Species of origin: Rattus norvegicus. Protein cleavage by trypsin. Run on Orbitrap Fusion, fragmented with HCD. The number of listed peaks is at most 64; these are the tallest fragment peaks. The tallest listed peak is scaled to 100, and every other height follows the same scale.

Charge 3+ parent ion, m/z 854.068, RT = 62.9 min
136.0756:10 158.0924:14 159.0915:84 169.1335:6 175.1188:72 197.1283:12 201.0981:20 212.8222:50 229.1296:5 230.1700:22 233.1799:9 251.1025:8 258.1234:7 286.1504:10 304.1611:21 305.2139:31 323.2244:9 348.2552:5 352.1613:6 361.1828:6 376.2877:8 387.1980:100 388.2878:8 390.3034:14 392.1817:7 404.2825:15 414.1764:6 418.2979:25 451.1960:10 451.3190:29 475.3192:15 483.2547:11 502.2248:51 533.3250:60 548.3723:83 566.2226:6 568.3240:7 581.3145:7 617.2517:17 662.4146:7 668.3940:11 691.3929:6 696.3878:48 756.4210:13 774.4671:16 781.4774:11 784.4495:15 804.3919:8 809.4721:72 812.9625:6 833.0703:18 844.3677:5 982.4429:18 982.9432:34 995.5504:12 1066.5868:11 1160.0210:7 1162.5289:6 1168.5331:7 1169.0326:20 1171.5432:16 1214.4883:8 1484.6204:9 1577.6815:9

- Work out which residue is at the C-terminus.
  Arginine, written R.

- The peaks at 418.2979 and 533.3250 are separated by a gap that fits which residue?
  The residue mass of aspartate (D) is 115.0269, which matches the gap of 115.0271.

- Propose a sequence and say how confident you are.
  (+304.21)-LDYLWAAQAEEERDDM(+15.99)ER (firm)

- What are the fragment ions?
  175.1188 (y1); 304.1611 (y2); 451.1960 (y3); 566.2226 (y4); 418.2979 (b1); 533.3250 (b2); 696.3878 (b3); 809.4721 (b4); 995.5504 (b5); 1066.5868 (b6); 158.0924 (y1-NH3); 286.1504 (y2-H2O); 387.1980 (y3-CH4SO); 502.2248 (y4-CH4SO); 617.2517 (y5-CH4SO); 390.3034 (a1); 668.3940 (a3); 781.4774 (a4); 392.1817 (int(DYL)); 136.0756 (imm Y); 159.0915 (imm W); 305.2139 (whole tag)

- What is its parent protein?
  Adenylate cyclase type 1 (Adcy1, A0ABK0LB28), residues 810 to 827.